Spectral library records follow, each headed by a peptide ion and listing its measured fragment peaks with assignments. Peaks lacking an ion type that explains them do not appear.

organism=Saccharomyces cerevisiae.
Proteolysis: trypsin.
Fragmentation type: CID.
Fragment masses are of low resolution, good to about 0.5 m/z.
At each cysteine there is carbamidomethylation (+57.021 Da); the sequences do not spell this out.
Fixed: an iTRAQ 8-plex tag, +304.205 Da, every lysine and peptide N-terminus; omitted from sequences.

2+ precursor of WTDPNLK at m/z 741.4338
<pre>
Masse 775.4 Int. 10000 [y4]
Masse 707.3 Int. 9453 [b3]
Masse 451.3 Int. 1880 [y1]
Masse 991.4 Int. 1356 [y6]
Masse 491.3 Int. 1338 [b1]
Masse 1031.4 Int. 1011 [b6]
Masse 592.3 Int. 421 [b2]
Masse 918.4 Int. 357 [b5]
Masse 463.2 Int. 299 [a1]
Masse 1032.5 Int. 293 [b6 isotope]
Masse 872.4 Int. 226 [y5-H2O]
Masse 661.3 Int. 204 [y3-NH3]
Masse 992.4 Int. 183 [y6 isotope]
</pre>
Conf.: very high, 98%

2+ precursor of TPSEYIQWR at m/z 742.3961
<pre>
Masse 1078.5 Int. 10000 [y8]
Masse 406.2 Int. 3403 [b1]
Masse 765.5 Int. 2297 [y5]
Masse 719.3 Int. 2224 [b4]
Masse 1123.5 Int. 1870 [b7]
Masse 1079.6 Int. 1520 [y8 isotope]
Masse 733.3 Int. 1393 [prec-H2O++]
Masse 995.4 Int. 1332 [b6]
Masse 882.5 Int. 1311 [b5]
Masse 1309.7 Int. 646 [b8]
Masse 378.2 Int. 432 [a1]
Masse 602.2 Int. 387 [y4]
Masse 344.2 Int. 372 [y2-NH3]
Masse 361.0 Int. 344 [y2]
Masse 1310.6 Int. 305 [b8 isotope]
Masse 489.1 Int. 265 [y3]
Masse 981.3 Int. 237 [y7]
Masse 472.0 Int. 235 [y3-NH3]
Masse 1061.5 Int. 232 [y8-NH3]
Masse 590.2 Int. 224 [b3]
Masse 996.3 Int. 174 [b6 isotope]
</pre>
Conf.: very high, 99%